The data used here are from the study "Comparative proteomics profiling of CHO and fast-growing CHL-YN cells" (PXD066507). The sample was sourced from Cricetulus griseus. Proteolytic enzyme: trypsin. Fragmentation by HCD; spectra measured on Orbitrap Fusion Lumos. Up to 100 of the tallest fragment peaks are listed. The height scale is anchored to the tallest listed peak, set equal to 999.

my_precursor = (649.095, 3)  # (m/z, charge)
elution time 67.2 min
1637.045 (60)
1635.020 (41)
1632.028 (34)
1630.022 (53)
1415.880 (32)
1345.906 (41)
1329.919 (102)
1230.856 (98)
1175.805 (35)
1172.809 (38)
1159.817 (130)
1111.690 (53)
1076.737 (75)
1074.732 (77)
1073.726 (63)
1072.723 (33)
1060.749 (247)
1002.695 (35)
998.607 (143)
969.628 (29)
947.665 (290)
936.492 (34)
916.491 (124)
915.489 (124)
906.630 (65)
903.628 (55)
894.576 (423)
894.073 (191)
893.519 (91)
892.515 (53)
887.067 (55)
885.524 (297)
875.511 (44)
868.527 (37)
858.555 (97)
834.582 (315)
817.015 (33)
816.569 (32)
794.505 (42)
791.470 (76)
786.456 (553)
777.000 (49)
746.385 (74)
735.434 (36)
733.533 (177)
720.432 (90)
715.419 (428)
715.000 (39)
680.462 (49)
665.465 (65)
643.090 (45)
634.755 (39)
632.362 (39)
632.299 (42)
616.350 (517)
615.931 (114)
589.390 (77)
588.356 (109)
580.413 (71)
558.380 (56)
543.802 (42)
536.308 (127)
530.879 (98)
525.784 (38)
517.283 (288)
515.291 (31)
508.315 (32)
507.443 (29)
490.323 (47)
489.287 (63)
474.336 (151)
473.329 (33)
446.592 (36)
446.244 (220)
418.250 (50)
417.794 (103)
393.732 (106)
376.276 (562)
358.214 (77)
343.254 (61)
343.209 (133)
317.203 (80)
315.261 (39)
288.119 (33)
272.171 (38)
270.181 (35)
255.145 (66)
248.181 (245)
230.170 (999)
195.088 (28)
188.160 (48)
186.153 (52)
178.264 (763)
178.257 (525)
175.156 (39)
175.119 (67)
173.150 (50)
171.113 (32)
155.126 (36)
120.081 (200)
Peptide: (tmt)-SEAVVAVLLTK(tmt)K(tmt) (0.99)
Mods: a TMT 6/10/11-plex tag on the N-terminus, a TMT 6/10/11-plex tag on K11 and a TMT 6/10/11-plex tag on K12; Matched intensity: 53%; Bonds covered: 11 of 11; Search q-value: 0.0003; Residues whose order the peaks leave open: none
Annotation:
whole tag: 230.170
y_1: 376.276
b_6: 786.456
b_4: 616.350
b_5: 715.419
y_3: 834.582
b_7: 885.524
y_4: 947.665
b_3: 517.283
y_5: 1060.749
b_2: 446.244
y_2: 733.533
y_4++: 474.336
b_8: 998.607
y_6: 1159.817
y_7++: 615.931
a_4: 588.356
y_3++: 417.794
y_8: 1329.919
y_7: 1230.856
y_5++: 530.879
b_1: 317.203
y_6++: 580.413
y_8++: 665.465
a_3: 489.287
b_9: 1111.690
a_2: 418.250
precursor-H2O+++: 643.090
y_9++: 715.000
int(AVV): 270.181
y_3-H2O: 816.569
int(AV): 171.113